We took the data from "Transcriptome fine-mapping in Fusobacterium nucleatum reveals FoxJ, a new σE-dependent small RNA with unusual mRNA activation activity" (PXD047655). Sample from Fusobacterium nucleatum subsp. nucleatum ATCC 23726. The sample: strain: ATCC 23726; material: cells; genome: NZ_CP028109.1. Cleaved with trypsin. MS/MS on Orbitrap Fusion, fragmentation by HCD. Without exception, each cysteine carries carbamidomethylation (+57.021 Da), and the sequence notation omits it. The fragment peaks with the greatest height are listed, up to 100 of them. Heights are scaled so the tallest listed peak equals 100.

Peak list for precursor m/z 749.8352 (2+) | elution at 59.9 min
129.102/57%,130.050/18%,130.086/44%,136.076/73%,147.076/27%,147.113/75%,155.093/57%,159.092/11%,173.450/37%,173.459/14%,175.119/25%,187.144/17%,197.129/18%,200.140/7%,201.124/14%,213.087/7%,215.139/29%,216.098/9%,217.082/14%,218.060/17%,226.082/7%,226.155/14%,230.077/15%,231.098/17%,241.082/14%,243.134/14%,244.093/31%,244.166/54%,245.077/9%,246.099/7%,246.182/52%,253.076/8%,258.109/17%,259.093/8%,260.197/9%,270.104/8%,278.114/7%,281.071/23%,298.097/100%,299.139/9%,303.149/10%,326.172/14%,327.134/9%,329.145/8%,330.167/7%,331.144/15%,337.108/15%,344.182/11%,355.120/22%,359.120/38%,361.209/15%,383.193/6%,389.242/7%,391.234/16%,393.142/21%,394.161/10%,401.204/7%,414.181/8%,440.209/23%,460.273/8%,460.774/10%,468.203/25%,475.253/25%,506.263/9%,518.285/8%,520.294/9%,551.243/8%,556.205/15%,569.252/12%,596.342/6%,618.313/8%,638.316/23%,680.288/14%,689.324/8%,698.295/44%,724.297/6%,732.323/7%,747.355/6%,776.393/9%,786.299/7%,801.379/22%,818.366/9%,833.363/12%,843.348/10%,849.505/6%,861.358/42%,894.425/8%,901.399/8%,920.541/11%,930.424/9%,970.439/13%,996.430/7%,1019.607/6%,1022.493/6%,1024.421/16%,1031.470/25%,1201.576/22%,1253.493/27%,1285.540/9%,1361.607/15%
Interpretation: HCGITEYYNDVK
Reliability: very high
Next best: none in contention
Modifications: only the fixed ones
Molecular formula: C65H95N17O22S
Intensity explained: 55%
Cleavages seen: 11 of 11
From protein: Uncharacterized protein (HMPREF0397_0343, D5RAV8)
Residues: 221-232
Species: Fusobacterium nucleatum
Measured neutral mass: 1497.656 Da
Residues the ladder does not order: none
Identified fragments:
mz,ion
298.10,b2
147.11,y1
136.08,Y immonium
129.10,y1-H2O
246.18,y2
698.30,b6
130.09,y1-NH3
861.36,b7
1253.49,b10
468.20,b4
475.25,y4
1031.47,y8
440.21,a4
638.32,y5
355.12,b3
1201.58,y10
801.38,y6
393.14,int. YND
218.06,int. CG
231.10,int. TE
1024.42,b8
556.21,int. YYND
230.08,int. ND
337.11,b3-H2O
331.14,int. CGI
361.21,y3
1361.61,y11
680.29,b6-H2O
833.36,a7
569.25,b5
344.18,y3-NH3
394.16,int. TEY
843.35,b7-H2O
299.14,int. YY-CO
327.13,int. YY
930.42,y7
551.24,b5-H2O
329.15,int. NDV
270.10,a2
213.09,int. TE-H2O
278.11,int. YN
996.43,a8
Probably mixed in: ITDAESSYDELEK [z=2] - b2 215.14, b3 330.17, y3 389.24, b4 401.20, y4 518.29, y8 970.44, y11 1285.54